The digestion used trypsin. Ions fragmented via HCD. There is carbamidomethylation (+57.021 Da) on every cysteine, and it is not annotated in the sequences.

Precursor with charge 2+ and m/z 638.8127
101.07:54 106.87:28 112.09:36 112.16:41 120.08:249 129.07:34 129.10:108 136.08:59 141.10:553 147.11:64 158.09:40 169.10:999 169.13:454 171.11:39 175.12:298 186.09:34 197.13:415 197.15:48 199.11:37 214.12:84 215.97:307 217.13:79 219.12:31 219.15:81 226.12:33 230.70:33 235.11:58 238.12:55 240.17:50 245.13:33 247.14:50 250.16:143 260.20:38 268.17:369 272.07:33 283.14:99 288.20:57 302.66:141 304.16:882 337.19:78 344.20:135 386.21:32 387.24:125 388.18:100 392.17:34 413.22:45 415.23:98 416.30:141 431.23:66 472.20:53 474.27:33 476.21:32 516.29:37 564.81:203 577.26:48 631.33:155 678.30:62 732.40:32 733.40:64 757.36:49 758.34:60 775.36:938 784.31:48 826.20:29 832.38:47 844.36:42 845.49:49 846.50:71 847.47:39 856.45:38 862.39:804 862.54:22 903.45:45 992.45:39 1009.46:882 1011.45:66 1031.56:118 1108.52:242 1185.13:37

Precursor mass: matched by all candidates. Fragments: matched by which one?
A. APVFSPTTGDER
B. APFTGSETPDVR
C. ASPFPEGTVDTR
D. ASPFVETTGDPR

Answer A: APVFSPTTGDER. Match counts for b and y ions: 13 for A, 3 for B, 1 for C and 3 for D.

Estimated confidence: 0.99
Identified fragments:
ion	m/z
imm R-NH3	112.09
imm F	120.08
a2	141.10
y1-NH3	158.09
b2	169.10
internal-PV-CO	169.13
internal-PT-CO	171.11
y1	175.12
internal-PV	197.13
internal-PT	199.11
internal-VF-CO	219.15
internal-FS	235.11
a3	240.17
internal-VF	247.14
b3-H2O	250.16
b3	268.17
y2	304.16
internal-PVF	344.20
a4	387.24
y7^2	388.18
b4	415.23
internal-PVFS	431.23
internal-PTTGD	472.20
y4	476.21
y5	577.26
y6	678.30
y7	775.36
y8	862.39
y9	1009.46
y10	1108.52